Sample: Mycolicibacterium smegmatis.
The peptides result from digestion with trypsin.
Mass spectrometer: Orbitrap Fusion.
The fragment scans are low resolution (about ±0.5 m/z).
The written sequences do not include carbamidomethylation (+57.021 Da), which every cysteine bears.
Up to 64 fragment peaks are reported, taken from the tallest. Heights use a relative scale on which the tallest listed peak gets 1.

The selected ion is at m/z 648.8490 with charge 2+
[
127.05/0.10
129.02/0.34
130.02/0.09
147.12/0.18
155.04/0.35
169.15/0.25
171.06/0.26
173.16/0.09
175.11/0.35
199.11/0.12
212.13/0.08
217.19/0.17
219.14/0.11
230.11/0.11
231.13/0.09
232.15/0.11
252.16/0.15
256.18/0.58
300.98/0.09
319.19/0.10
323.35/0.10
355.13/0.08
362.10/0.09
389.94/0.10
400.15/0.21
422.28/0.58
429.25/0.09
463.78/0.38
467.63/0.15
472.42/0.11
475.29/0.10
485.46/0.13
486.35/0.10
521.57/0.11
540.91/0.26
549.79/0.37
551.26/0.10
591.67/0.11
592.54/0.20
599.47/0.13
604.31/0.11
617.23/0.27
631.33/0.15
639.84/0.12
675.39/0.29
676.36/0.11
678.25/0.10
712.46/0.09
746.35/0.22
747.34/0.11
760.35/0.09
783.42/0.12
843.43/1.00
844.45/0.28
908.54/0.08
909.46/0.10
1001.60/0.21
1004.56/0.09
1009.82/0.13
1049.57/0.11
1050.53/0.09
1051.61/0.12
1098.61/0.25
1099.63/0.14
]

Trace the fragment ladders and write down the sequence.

From precursor m/z 648.8490 and charge 2+, the neutral mass comes to 1295.683 Da.

y series, reading in from the C-terminus, initial value water plus a proton (19.018):
y1 175.11: +156.09 = R
y ion 475.29: +300.18 = a gap consistent with H + Y, or N + W
y ion 604.31: +129.02 = E
y ion 675.39: +71.08 = A
y ion 746.35: +70.96 = A
y ion 843.43: +97.08 = P
y ion 1001.60: +158.17 = a gap consistent with A + S, or G + T
y ion 1098.61: +97.01 = P
From the final y ion to the full peptide (MH+): 198.08 = a gap consistent with P + T, or V + V

b fragments, read from the N-terminus, starting with one proton (1.007):
b2 199.11: +198.10 = a gap consistent with P + T, or V + V
b ion 551.26: +352.15 = unidentified residues
b ion 1051.61: +500.35 = unidentified residues
From the last b ion to the whole peptide (MH+, less water): 227.07 = a gap consistent with A + R, or K/Q + V, or L/I + N

Given the precursor mass, the b ion at 1051.61 and the y ion at 475.29 break bonds that are 229.20 apart: a gap consistent with D + N, or K/Q + T
Given the precursor mass, the b ion at 1051.61 and the y ion at 175.11 break bonds that are 70.98 apart: A

Reading, N- to C-terminus: {198.10}P{158.17}PAAE{229.20}AR (unresolved stretches are given as masses).

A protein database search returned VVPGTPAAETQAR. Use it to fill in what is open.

Gap 198.10 -> VV (198.137)
Gap 158.17 -> GT (158.069)
Gap 229.20 -> TQ (229.106)
Whole peptide: calculated 1295.683 Da, measured 1295.683.

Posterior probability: 99%
Annotated peaks: 843.43 -> y8, 422.28 -> y8(2+), 463.78 -> y9-H2O(2+), 549.79 -> y11(2+), 175.11 -> y1, 675.39 -> y6, 844.45 -> y8 M+1, 1098.61 -> y11, 746.35 -> y7, 1001.60 -> y10, 1099.63 -> y11 M+1, 599.47 -> y12(2+), 639.84 -> prec-H2O(2+), 199.11 -> b2, 1051.61 -> b11, 604.31 -> y5, 676.36 -> y6 M+1, 747.34 -> y7 M+1, 551.26 -> b6, 475.29 -> y4